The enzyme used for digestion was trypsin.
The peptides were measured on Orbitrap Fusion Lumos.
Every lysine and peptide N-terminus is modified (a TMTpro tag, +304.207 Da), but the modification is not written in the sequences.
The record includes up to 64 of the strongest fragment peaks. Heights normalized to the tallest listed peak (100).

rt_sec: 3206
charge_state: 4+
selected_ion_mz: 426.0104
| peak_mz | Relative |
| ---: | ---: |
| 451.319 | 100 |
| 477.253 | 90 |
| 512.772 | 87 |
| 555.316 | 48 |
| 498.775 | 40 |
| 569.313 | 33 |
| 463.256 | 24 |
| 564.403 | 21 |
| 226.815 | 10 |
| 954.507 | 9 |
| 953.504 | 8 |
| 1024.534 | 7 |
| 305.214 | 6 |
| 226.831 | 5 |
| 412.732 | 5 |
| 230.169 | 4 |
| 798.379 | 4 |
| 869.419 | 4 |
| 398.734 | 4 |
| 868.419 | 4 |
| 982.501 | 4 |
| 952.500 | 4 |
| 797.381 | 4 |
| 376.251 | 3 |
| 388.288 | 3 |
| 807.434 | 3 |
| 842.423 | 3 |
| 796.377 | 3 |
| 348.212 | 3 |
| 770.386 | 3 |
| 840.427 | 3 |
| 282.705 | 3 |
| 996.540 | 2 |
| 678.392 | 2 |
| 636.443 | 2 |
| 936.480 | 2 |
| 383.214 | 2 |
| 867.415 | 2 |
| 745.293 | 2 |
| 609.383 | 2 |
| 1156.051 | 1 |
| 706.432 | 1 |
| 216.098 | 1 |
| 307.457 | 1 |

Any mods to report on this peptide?
None.

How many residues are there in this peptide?
9 residues in total.

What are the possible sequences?
AYREEAIIK (0.99)

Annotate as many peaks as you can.
451.32 is y1, 477.25 is b5²⁺, 512.77 is b6²⁺, 569.31 is b7²⁺, 564.40 is y2, 953.50 is b5, 1024.53 is b6, 305.21 is whole tag, 412.73 is b4²⁺, 376.25 is b1, 807.43 is b4-NH3, 348.21 is b3²⁺, 282.71 is y2²⁺, 996.54 is a6, 678.39 is b3-NH3, 936.48 is b5-NH3